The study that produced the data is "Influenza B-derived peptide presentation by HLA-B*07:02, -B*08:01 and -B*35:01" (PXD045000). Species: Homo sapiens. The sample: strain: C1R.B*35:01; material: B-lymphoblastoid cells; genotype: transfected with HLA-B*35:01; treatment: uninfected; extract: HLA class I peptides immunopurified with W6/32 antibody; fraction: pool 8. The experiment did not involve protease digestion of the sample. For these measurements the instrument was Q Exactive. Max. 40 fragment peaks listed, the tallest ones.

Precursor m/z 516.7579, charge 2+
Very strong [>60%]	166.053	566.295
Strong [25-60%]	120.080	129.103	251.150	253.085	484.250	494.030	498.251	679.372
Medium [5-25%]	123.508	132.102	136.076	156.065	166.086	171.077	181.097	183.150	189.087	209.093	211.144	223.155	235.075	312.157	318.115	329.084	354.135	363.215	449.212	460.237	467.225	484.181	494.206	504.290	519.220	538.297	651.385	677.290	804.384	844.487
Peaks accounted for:
- y1 +M(+15.99), 166.053
- y2 +S, 253.085
- y3 +T, 354.135
- y4 +L, 467.225
- b7, 566.295
- b8 +L, 679.372
- y2-CH4SO, 189.087
- y2-H2O, 235.075
- y4-H2O, 449.212
- a7, 538.297
- a8, 651.385
Proposed peptide: ATPGAPALTSM(+15.99)
Confidence: 75%
Close rivals: HLSEVITSM(+15.99) (confidence 10%); none of these (confidence 15%)
The evidence is split between these peptides.
Observed mass: 1031.501 Da